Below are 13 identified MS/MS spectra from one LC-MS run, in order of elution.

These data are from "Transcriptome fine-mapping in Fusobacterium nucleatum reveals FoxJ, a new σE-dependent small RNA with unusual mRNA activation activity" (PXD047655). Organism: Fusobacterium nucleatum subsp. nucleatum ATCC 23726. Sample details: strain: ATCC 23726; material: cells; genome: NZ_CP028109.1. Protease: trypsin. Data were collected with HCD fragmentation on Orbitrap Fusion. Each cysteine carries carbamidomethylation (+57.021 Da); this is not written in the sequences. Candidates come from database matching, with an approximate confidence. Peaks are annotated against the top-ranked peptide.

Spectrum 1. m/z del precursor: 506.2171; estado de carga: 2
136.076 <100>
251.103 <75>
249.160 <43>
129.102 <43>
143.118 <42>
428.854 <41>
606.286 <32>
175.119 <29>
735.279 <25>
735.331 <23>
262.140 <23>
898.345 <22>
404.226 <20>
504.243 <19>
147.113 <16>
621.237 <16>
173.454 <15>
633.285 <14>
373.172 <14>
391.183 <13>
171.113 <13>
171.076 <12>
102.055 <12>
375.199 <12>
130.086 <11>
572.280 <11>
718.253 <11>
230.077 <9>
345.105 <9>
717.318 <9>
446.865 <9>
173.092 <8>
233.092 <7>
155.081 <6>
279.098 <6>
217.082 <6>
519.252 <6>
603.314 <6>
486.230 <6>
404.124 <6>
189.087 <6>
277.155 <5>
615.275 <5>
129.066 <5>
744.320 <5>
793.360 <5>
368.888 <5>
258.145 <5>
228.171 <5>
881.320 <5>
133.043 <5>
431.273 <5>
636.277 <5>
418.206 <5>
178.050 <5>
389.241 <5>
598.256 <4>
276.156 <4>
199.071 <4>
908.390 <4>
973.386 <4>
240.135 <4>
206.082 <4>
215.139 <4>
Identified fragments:
- E immonium, 102.055
- y1-H2O+, 129.102
- y1-NH3+, 130.086
- Y immonium, 136.076
- y1+, 147.113
- a2+, 249.160
- y2+, 262.140
- b2+, 277.155
- internal NDD, 345.105
- y3-H2O+, 373.172
- y3+, 391.183
- y5+, 621.237
- y6-NH3+, 718.253
- y6+, 735.279
- y7-NH3+, 881.320
- y7+, 898.345
Call: LYNDDEDK (prob. 0.99)

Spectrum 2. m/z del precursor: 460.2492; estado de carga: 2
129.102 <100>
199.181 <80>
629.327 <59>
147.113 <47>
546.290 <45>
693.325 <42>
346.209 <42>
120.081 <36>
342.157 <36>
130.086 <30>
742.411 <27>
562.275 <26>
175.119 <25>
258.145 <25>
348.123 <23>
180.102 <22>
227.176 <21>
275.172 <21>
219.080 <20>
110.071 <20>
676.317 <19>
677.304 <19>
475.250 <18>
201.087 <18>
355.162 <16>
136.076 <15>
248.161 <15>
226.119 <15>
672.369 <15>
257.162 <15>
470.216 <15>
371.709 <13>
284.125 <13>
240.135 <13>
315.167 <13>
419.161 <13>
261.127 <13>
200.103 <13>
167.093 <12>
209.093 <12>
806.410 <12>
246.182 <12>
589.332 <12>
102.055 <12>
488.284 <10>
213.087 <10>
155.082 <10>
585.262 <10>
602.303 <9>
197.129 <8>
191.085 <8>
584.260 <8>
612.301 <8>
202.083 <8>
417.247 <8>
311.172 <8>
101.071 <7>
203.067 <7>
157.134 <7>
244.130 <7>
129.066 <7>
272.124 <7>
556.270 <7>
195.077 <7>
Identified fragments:
- Q immonium, 101.071
- E immonium, 102.055
- y1-H2O+, 129.102
- y1-NH3+, 130.086
- y1+, 147.113
- a2+, 199.181
- b2+, 227.176
- y2-H2O+, 257.162
- y2-NH3+, 258.145
- internal AEA, 272.124
- y2+, 275.172
- y3+, 346.209
- internal M(ox)AE, 348.123
- internal M(ox)AEA, 419.161
- y4+, 475.250
- y5+, 546.290
- y6-CH4SO+, 629.327
- y6+, 693.325
- y7-CH4SO+, 742.411
- y7+, 806.410
Call: ILM(ox)AEAQK (prob. 0.99)

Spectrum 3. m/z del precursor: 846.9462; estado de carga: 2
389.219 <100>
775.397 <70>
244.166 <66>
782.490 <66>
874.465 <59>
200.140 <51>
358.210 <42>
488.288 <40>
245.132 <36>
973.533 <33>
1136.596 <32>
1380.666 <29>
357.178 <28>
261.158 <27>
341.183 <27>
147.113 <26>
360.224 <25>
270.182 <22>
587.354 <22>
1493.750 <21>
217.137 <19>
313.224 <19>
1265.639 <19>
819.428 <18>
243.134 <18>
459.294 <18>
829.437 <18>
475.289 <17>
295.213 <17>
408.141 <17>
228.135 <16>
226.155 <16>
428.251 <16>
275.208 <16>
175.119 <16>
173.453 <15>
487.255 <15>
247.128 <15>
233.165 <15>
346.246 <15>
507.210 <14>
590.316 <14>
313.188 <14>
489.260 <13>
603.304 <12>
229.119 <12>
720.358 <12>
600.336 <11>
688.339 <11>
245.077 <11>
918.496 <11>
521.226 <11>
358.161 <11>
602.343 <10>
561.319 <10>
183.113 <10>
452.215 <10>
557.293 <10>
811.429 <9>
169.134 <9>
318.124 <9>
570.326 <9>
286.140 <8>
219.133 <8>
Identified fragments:
- y1+, 147.113
- b2-NH3+, 183.113
- b2+, 200.140
- y2+, 275.208
- b3-H2O+, 295.213
- b3+, 313.224
- y3+, 346.246
- internal LDE, 358.161
- internal DEY, 408.141
- b4+, 428.251
- y4+, 475.289
- internal DEYV, 507.210
- internal LDEY, 521.226
- b5+, 557.293
- y5+, 590.316
- b6+, 720.358
- y7+, 775.397
- y14++, 811.429
- b7+, 819.428
- y8+, 874.465
- b8+, 918.496
- y9+, 973.533
- y10+, 1136.596
- y11+, 1265.639
- y12+, 1380.666
- y13+, 1493.750
Call: AKLDEYVVGQDEAKK (prob. 0.99)

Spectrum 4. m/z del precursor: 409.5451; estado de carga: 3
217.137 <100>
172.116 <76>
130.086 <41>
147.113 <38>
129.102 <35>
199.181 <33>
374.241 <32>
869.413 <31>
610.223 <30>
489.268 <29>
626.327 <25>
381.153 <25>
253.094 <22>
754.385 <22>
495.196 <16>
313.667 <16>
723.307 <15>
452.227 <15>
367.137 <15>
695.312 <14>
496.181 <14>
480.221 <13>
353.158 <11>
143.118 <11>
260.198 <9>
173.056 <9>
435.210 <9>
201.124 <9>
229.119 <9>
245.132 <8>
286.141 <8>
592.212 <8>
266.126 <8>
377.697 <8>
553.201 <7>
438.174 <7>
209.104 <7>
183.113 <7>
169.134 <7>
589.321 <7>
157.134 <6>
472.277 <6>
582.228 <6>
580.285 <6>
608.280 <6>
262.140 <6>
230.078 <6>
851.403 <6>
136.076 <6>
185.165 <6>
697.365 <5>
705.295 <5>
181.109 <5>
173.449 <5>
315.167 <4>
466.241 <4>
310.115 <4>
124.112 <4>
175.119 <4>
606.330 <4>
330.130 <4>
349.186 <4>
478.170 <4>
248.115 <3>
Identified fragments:
- y1-H2O+, 129.102
- y1-NH3+, 130.086
- y1+, 147.113
- internal DG, 173.056
- internal AH-CO, 181.109
- internal ID-CO, 201.124
- internal AH, 209.104
- a2+, 217.137
- internal ID, 229.119
- internal DGG, 230.078
- b2+, 245.132
- internal HD, 253.094
- y2+, 260.198
- internal GAH, 266.126
- internal IDG, 286.141
- internal HDG, 310.115
- y6++, 313.667
- y7++, 349.186
- internal HDGG, 367.137
- y4+, 374.241
- y8++, 377.697
- internal DGAH, 381.153
- y9++, 435.210
- y5+, 489.268
- y6+, 626.327
- y7+, 697.365
- y8+, 754.385
- y9-H2O+, 851.403
- y9+, 869.413
Call: MLIDGAHDGGIK (prob. 0.99)

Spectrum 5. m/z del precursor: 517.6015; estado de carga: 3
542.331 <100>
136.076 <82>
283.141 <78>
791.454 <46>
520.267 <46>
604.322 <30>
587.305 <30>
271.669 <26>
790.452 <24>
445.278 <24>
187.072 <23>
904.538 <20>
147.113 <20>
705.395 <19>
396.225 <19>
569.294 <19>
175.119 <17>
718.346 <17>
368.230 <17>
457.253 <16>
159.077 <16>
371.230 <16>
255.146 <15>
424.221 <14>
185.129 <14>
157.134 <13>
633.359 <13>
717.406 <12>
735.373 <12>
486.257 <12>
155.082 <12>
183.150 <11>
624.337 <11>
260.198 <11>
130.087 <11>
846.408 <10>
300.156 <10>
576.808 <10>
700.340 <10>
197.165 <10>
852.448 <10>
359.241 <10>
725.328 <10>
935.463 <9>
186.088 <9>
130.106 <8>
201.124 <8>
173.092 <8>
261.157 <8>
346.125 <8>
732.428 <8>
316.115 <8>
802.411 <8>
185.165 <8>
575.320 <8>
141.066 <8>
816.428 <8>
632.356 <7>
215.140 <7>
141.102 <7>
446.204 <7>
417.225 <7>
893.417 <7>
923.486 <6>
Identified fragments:
- y1-NH3+, 130.087
- Y immonium, 136.076
- y1+, 147.113
- y2+, 260.198
- y5++, 271.669
- internal PGQ, 283.141
- internal EDT, 346.125
- b3+, 371.230
- internal PGQI, 396.225
- y4+, 445.278
- internal QYPG, 446.204
- b4+, 486.257
- y5+, 542.331
- b5-H2O+, 569.294
- b5+, 587.305
- b6-H2O+, 700.340
- y6+, 705.395
- b6+, 718.346
- y7-NH3+, 816.428
- b7+, 846.408
Call: KIEDTMQYPGQIK (prob. 0.99)

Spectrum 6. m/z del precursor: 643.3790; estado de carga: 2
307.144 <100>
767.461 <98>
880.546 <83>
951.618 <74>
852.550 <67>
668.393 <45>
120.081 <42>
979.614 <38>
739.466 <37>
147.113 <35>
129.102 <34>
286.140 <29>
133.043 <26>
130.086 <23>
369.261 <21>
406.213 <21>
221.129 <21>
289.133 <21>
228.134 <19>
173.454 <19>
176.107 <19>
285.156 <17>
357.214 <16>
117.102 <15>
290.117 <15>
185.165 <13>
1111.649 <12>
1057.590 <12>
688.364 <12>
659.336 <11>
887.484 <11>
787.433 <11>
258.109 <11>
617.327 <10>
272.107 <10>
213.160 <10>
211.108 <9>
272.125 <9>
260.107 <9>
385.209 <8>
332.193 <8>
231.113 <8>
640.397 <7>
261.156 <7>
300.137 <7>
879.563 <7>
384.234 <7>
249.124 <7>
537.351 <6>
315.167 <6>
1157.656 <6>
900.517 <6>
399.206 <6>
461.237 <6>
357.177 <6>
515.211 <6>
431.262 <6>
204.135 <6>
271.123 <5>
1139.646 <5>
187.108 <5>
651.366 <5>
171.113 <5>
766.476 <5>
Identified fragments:
- y1-H2O+, 129.102
- y1-NH3+, 130.086
- C(cam) immonium, 133.043
- y1+, 147.113
- a2+, 185.165
- b2+, 213.160
- internal VC, 260.107
- y2-H2O+, 289.133
- y2-NH3+, 290.117
- internal PAM, 300.137
- y2+, 307.144
- b3+, 369.261
- b7++, 384.234
- internal PAMV, 399.206
- y3+, 406.213
- b5+, 537.351
- a6+, 640.397
- b6-NH3+, 651.366
- b6+, 668.393
- a7+, 739.466
- b7+, 767.461
- a8+, 852.550
- b8+, 880.546
- a9+, 951.618
- b9+, 979.614
- a10+, 1111.649
- b10+, 1139.646
Call: VIRPAMVIVCK (prob. 0.99)
Apparently also in the isolation window: IGDVIVAGEVQGK (2+, m/z 642.86): b2+ 171.113, y2+ 204.135, b3+ 286.140, y3+ 332.193, b4+ 385.209, y4+ 431.262, y6+ 617.327, y7+ 688.364, y8+ 787.433, y9+ 900.517

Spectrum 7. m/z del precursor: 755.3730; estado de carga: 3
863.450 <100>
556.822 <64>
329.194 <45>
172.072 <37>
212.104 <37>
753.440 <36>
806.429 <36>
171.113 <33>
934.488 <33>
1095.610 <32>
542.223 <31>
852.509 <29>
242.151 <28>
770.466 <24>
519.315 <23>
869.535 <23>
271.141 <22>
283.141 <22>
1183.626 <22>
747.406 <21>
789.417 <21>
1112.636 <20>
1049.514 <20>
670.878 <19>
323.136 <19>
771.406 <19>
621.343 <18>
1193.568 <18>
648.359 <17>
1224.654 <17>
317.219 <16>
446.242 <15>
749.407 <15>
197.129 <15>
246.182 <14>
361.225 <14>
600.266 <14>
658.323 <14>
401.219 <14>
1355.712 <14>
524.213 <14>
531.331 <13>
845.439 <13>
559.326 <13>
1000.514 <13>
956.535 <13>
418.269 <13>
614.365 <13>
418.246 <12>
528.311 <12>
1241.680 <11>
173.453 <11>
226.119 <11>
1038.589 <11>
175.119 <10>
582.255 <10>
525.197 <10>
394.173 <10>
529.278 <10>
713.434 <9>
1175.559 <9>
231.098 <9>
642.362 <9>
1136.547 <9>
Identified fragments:
- b2+, 171.113
- b3+, 242.151
- y2+, 246.182
- internal PNA, 283.141
- y3+, 317.219
- a5+, 418.246
- y4+, 418.269
- b5+, 446.242
- y5+, 519.315
- a6+, 531.331
- internal PNAGSD, 542.223
- b6+, 559.326
- b7-H2O+, 642.362
- y6+, 648.359
- y7+, 749.407
- b8-H2O+, 771.406
- b8+, 789.417
- y8+, 806.429
- y9-H2O+, 845.439
- y9+, 863.450
- y10+, 934.488
- b10+, 1000.514
- y11+, 1049.514
- y12+, 1136.547
- y13-H2O+, 1175.559
- y13+, 1193.568
Call: LGAFGLTEPNAGSDAGGTETTAVK (prob. 0.99)

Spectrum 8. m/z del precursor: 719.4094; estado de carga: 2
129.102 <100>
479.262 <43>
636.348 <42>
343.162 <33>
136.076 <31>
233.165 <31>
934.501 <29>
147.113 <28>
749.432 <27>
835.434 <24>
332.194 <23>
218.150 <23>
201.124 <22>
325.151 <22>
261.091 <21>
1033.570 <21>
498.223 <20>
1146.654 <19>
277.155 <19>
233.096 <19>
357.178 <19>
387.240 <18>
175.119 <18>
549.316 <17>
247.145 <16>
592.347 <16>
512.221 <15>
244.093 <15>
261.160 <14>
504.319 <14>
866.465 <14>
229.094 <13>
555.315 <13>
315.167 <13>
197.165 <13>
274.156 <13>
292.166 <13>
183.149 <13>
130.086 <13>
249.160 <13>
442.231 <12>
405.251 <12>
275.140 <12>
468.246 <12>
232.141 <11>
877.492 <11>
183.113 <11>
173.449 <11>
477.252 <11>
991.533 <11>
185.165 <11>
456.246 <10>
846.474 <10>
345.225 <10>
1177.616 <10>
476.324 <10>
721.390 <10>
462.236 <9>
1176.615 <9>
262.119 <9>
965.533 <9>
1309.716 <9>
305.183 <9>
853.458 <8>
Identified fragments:
- y1-H2O+, 129.102
- y1-NH3+, 130.086
- Y immonium, 136.076
- y1+, 147.113
- y2-NH3+, 201.124
- y2+, 218.150
- b2-H2O+, 274.156
- b2-NH3+, 275.140
- b2+, 292.166
- y3-NH3+, 315.167
- internal VNE-H2O, 325.151
- y3+, 332.194
- internal VNE, 343.162
- internal NEI, 357.178
- b3-H2O+, 387.240
- b3+, 405.251
- internal VVNE, 442.231
- internal VNEI, 456.246
- y4-NH3+, 462.236
- a4+, 476.324
- y4+, 479.262
- b4+, 504.319
- y5+, 592.347
- y6+, 721.390
- y7+, 835.434
- b7+, 846.474
- y8+, 934.501
- y9+, 1033.570
- y10+, 1146.654
- y11+, 1309.716
Call: KYLVVNEIFNAK (prob. 0.99)
Apparently also in the isolation window: MEANNQLSGFLGR (2+, m/z 718.85): y1+ 175.119, y2+ 232.141, b2+ 261.091, y3+ 345.225, y5+ 549.316, y6+ 636.348, y7+ 749.432, y8+ 877.492, y9+ 991.533, y11+ 1176.615

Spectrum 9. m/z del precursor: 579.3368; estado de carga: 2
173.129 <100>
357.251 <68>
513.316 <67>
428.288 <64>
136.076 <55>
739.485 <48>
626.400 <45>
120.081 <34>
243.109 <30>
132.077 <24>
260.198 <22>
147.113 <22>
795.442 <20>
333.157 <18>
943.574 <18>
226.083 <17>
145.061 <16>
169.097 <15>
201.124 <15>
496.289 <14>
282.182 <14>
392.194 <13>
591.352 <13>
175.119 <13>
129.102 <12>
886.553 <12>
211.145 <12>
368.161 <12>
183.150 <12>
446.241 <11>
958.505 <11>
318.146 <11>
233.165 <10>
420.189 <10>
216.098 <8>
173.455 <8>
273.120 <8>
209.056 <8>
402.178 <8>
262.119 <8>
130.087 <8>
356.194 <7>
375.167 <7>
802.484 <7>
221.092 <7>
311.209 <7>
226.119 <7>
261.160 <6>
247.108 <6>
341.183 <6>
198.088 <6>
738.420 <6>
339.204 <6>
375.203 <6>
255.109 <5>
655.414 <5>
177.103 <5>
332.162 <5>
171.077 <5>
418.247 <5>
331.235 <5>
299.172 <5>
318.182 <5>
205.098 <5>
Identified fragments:
- F immonium, 120.081
- y1-H2O+, 129.102
- y1-NH3+, 130.087
- y1+, 147.113
- b2-NH3+, 226.083
- b2+, 243.109
- y2+, 260.198
- internal AIP, 282.182
- internal NAI, 299.172
- internal FNA, 333.157
- b3+, 356.194
- y3+, 357.251
- internal LFN, 375.203
- internal LFNA, 446.241
- y6+, 655.414
- y7+, 802.484
Call: NQLFNAIPLK (prob. 0.98)
Apparently also in the isolation window: SIYGFYPALK (2+, m/z 579.81): b2+ 201.124, y3+ 331.235, y4+ 428.288, y5+ 591.352, y6+ 738.420, y7+ 795.442, y8+ 958.505

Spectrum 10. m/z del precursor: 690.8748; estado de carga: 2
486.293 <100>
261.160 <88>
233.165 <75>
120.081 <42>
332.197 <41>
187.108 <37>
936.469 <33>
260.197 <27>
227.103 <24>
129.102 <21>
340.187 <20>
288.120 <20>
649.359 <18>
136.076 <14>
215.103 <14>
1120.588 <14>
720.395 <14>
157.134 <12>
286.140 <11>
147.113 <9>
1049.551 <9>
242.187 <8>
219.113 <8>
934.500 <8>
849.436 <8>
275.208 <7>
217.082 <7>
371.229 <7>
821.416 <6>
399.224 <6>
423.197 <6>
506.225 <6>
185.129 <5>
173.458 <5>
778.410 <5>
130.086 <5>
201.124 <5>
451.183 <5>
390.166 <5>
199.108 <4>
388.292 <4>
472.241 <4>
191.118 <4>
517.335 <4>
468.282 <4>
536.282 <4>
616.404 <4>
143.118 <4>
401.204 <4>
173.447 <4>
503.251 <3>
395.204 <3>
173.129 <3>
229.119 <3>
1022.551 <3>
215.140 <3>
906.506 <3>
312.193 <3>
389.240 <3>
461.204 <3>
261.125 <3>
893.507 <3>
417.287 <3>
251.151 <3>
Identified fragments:
- F immonium, 120.081
- y1-H2O+, 129.102
- y1-NH3+, 130.086
- Y immonium, 136.076
- y1+, 147.113
- internal AI-CO, 157.134
- internal IS-CO, 173.129
- internal AI, 185.129
- internal FA-CO, 191.118
- internal PE-CO, 199.108
- internal IS, 201.124
- internal SE, 217.082
- internal FA, 219.113
- internal PE, 227.103
- a2+, 233.165
- y2-H2O+, 242.187
- y2+, 260.197
- internal YP, 261.125
- b2+, 261.160
- internal SEA, 288.120
- b3+, 332.197
- internal PEL, 340.187
- y3-H2O+, 371.229
- y3+, 389.240
- internal YPE, 390.166
- internal AISE, 401.204
- internal SEAY, 451.183
- internal EAYP, 461.204
- y4-H2O+, 468.282
- y4+, 486.293
- internal YPEL, 503.251
- y5+, 649.359
- y6+, 720.395
- y7+, 849.436
- y8+, 936.469
- y9+, 1049.551
- y10+, 1120.588
Call: LFAISEAYPELK (prob. 0.99)

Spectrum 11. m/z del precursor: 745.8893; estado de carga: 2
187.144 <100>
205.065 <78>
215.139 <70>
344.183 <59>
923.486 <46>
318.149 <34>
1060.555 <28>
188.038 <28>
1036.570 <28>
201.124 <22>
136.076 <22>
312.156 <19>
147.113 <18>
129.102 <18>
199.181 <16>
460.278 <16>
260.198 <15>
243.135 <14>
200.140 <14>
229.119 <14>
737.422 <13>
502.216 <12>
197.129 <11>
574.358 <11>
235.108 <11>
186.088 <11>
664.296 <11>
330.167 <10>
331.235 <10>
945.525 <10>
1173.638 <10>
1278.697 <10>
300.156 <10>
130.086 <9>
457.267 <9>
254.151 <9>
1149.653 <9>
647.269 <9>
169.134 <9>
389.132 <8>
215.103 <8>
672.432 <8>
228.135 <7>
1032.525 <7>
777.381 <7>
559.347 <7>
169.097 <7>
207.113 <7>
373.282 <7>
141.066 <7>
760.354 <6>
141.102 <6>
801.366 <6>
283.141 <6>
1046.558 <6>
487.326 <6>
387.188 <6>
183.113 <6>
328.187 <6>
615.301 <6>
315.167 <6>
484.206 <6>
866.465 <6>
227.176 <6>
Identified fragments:
- y1-H2O+, 129.102
- y1-NH3+, 130.086
- b2-CH4SO+, 141.066
- y1+, 147.113
- b2+, 205.065
- b3-CH4SO+, 254.151
- y2+, 260.198
- internal ADL, 300.156
- b3+, 318.149
- internal DLV, 328.187
- y3+, 331.235
- internal IDSA, 387.188
- internal DSAD, 389.132
- y4+, 460.278
- y5+, 559.347
- y6+, 672.432
- y9+, 945.525
- y10+, 1060.555
- y11+, 1173.638
Call: GM(ox)LIDSADLVEALK (prob. 0.99)

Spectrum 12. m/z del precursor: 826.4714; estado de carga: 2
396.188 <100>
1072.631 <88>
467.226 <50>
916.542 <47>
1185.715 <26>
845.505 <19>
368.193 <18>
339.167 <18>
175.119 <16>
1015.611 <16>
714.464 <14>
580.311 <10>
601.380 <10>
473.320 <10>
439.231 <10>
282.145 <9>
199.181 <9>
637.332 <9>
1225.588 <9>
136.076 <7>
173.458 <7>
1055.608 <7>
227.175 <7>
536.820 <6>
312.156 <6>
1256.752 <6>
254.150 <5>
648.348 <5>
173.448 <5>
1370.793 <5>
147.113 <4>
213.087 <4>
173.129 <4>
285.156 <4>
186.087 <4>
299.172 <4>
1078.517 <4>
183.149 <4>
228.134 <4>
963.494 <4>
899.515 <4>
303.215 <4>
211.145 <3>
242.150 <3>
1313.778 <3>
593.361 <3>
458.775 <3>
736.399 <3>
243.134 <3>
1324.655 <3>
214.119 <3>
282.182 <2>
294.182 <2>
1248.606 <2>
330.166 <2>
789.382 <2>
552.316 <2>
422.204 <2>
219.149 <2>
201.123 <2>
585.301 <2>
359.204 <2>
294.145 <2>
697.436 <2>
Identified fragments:
- y1+, 175.119
- internal QG, 186.087
- internal VGG, 214.119
- internal AVG, 228.134
- internal LQ, 242.150
- a3+, 254.150
- b3+, 282.145
- internal AVGG, 285.156
- internal LQG, 299.172
- y2+, 303.215
- b4+, 339.167
- a5+, 368.193
- b5+, 396.188
- a6+, 439.231
- y8++, 458.775
- b6+, 467.226
- y4+, 473.320
- y10++, 536.820
- a7+, 552.316
- b7+, 580.311
- y11++, 593.361
- y5+, 601.380
- b8+, 637.332
- y6-NH3+, 697.436
- y6+, 714.464
- b9+, 736.399
- y7+, 845.505
- y8-NH3+, 899.515
- y8+, 916.542
- y9+, 1015.611
- y10-NH3+, 1055.608
- y10+, 1072.631
- y11+, 1185.715
- y12+, 1256.752
- y13+, 1313.778
- y14+, 1370.793
Call: (pyro)-QAVGGAIGVAMLQGIKR (prob. 0.99)
Apparently also in the isolation window: ETVVFDTVDWSVTR (2+, m/z 827.41): b3+ 330.166, y5+ 648.348, y8+ 963.494, y9+ 1078.517, y10+ 1225.588, y11+ 1324.655

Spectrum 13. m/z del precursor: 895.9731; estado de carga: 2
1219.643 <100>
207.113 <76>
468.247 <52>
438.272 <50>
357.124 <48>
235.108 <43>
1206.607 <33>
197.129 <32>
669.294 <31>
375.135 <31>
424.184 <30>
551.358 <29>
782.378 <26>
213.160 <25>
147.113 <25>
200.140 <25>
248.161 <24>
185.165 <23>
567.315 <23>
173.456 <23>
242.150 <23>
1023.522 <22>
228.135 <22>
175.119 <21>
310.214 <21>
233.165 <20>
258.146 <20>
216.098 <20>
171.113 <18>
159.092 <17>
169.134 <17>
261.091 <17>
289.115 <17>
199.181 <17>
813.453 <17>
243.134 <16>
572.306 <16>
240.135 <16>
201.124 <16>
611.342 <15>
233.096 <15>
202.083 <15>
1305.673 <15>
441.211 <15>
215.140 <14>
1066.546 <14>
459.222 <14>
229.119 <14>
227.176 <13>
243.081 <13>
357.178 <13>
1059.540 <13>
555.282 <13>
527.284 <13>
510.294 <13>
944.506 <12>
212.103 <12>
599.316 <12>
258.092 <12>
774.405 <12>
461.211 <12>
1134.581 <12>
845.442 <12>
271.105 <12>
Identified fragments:
- y1+, 147.113
- b2+, 171.113
- b3-H2O+, 240.135
- b3+, 258.146
- internal SSN-H2O, 271.105
- internal SSN, 289.115
- internal IPV, 310.214
- internal PVIQ, 438.272
- b5-H2O+, 441.211
- b5+, 459.222
- internal PVIQI, 551.358
- b6-NH3+, 555.282
- b6+, 572.306
- y5+, 669.294
- y6+, 782.378
- y8+, 1023.522
- y10+, 1219.643
Call: GISSNIPVIQIFDMEK (prob. 0.99)
Apparently also in the isolation window: EMNLVFDVAYTSYLK (2+, m/z 896.95): b2+ 261.091, b3+ 375.135, y4+ 510.294, y5+ 611.342, y6+ 774.405, y7+ 845.442, y8+ 944.506, y9+ 1059.540, y10+ 1206.607, y11+ 1305.673